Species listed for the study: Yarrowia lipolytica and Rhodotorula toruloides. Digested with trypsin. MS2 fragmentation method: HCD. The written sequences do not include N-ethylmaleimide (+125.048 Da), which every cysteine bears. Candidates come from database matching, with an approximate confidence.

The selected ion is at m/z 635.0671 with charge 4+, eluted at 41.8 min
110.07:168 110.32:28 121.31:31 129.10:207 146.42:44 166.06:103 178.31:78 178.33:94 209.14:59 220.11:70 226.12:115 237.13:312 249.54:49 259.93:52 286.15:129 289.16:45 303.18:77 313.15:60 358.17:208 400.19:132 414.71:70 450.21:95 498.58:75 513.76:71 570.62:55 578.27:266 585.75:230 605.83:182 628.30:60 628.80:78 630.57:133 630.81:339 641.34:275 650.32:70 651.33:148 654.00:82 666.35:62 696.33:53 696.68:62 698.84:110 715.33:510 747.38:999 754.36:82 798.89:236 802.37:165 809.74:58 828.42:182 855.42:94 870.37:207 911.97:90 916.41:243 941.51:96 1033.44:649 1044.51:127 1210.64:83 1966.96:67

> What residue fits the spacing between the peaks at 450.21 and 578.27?
Gap: 128.06 | Match: glutamine (Q) | Residue mass: 128.06

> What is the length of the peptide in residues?
The peptide is 24 residues long.

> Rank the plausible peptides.
REPGSTSSNKPDAPTALLHQMGSR, probability 0.99

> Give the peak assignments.
110.07 Imm-H, 286.15 b2, 358.17 b7²⁺, 414.71 y7²⁺, 450.21 y4, 498.58 y14³⁺, 513.76 b10-H2O²⁺, 570.62 b17³⁺, 578.27 y5, 605.83 y11²⁺, 628.30 b6, 628.80 b12²⁺, 630.57 precursor-H2O⁴⁺, 630.81 precursor-NH3⁴⁺, 641.34 y12²⁺, 654.00 b19³⁺, 696.68 b20³⁺, 698.84 y13²⁺, 715.33 b7, 747.38 y14²⁺, 754.36 b15-H2O²⁺, 798.89 b16²⁺, 802.37 b8, 828.42 y7, 855.42 b17²⁺, 911.97 b18²⁺, 916.41 b9, 941.51 y8, 1044.51 b10, 1210.64 y11

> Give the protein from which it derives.
BY PROTMAP: gi|647399608|emb|CDR44506.1| RHTO0S09e05138g1_1 [Rhodosporidium toruloides] (FGENESH: predicted gene_11.134, A0A0K3CM68, Rhodotorula toruloides), residues 1149 to 1172.

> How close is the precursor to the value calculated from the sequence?
Taking 635.0686 as the calculated m/z, the error equals -2.3 ppm.

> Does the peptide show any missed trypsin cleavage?
Missed sites: 1, after R1.